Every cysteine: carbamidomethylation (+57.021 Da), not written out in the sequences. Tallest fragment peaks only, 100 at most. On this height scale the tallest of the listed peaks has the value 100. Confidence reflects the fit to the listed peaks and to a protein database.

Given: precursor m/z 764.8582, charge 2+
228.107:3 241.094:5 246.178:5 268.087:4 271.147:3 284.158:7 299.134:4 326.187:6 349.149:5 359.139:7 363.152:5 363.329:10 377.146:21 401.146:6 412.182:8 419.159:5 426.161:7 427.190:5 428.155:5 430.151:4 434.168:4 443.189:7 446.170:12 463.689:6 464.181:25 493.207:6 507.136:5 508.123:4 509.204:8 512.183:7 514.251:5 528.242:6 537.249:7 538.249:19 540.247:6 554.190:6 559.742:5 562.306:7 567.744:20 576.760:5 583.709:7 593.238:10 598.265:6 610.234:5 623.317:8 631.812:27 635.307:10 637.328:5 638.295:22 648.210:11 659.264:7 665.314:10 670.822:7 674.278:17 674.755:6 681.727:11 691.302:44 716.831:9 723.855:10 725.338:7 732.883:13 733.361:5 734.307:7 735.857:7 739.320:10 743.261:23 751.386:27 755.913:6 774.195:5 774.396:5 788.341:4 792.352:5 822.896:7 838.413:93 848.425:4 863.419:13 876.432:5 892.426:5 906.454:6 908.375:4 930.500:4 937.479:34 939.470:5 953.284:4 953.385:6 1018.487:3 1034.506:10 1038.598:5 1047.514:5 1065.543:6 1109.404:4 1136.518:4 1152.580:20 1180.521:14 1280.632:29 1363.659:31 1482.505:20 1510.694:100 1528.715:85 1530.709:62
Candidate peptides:
  M[Oxidation]TQSQVSITCMVK (prob. 0.99)
Modified residues: oxidation on M1
Theoretical neutral mass: 1527.7095 Da
Precursor error: -5.0 ppm
Matched intensity: 43%
Order not fixed by the main ion series: M1-T2, C10-M11, V12-K13
Peaks accounted for: 246.178: y2, 349.149: a3, 359.139: b3-H2O, 377.146: b3, 446.170: b4-H2O, 464.181: b4, 528.242: b5-CH4SO, 537.249: y4, 631.812: y11-H2O^2, 638.295: y5, 674.278: b6-NH3, 691.302: b6, 733.361: y6-H2O, 751.386: y6, 838.413: y7, 937.479: y8, 1047.514: y9-H2O, 1065.543: y9, 1152.580: y10, 1280.632: y11, 1363.659: y12-H2O, 1528.715: parent

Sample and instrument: Sample: Rattus norvegicus. Experimental condition: material: mesenteric artery; extract: anti-acetylated tubulin immunoprecipitation, trypsin and Glu-C digest. Protein cleavage by trypsin. Acquisition instrument: timsTOF Pro. Fragment m/z values are singly charged equivalents where a charge could be assigned, and as recorded otherwise.